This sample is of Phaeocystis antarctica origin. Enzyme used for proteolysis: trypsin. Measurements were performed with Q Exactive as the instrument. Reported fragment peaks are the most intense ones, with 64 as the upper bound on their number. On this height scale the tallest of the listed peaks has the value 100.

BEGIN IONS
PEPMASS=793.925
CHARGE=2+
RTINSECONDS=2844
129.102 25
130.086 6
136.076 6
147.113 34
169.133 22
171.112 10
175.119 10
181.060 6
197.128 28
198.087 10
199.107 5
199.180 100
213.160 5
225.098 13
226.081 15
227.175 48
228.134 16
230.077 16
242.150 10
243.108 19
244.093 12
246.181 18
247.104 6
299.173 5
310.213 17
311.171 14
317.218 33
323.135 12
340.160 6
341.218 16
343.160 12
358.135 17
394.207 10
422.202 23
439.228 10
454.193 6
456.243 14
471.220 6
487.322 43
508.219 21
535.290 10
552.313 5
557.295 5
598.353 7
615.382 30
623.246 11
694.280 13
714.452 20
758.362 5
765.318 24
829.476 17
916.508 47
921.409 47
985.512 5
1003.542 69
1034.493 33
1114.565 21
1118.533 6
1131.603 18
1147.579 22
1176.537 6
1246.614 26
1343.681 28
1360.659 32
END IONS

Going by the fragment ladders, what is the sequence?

Precursor m/z 793.925, charge 2+, neutral mass 1585.835 Da.

y series from the C-terminal end, starting value H2O + H+ (19.018):
y1 147.113: +128.095 = K
y2 246.181: +99.068 = V
y3 317.218: +71.037 = A
y5 487.322: +170.104 = a mass that would fit A + V, or G + L/I
y6 615.382: +128.060 = Q
y7 714.452: +99.070 = V
y8 829.476: +115.024 = D
y9 916.508: +87.032 = S
y10 1003.542: +87.034 = S
y11 1131.603: +128.061 = Q
y12 1246.614: +115.011 = D
y13 1360.659: +114.045 = N
From the last y ion to the whole peptide (MH+): 226.18 = possibly L/I + L/I

b ladder, starting at 1.007 for a proton, read from the N-terminus:
b2 227.175: +226.168 = possibly L/I + L/I
b3 341.218: +114.043 = N
b4 456.243: +115.025 = D
b? 758.362: +302.119 = an unassigned stretch

Sequence with mass gaps: {226.168}NDQSSDVQ{170.104}AVK.

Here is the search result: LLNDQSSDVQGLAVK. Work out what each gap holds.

The gap of 226.168 is LL, calculated 226.168.
The gap of 170.104 is GL, calculated 170.106.
Peptide mass: 1585.831 Da (calculated).

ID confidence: 0.99
Peak identities:
m/z 147.113: y1
m/z 246.181: y2
m/z 317.218: y3
m/z 487.322: y5
m/z 615.382: y6
m/z 714.452: y7
m/z 829.476: y8
m/z 916.508: y9
m/z 1003.542: y10
m/z 1131.603: y11
m/z 1246.614: y12
m/z 1360.659: y13
m/z 227.175: b2
m/z 341.218: b3
m/z 456.243: b4
m/z 758.362: b7
m/z 129.102: y1-H2O
m/z 130.086: y1-NH3
m/z 598.353: y6-NH3
m/z 1114.565: y11-NH3
m/z 557.295: y11-H2O++
m/z 199.180: a2
m/z 171.112: int(GL)
m/z 228.134: int(LN)
m/z 230.077: int(ND)
m/z 242.150: int(GLA)
m/z 244.093: int(DQ)
m/z 299.173: int(QGL)
m/z 343.160: int(LND)
m/z 358.135: int(NDQ)
m/z 471.220: int(LNDQ)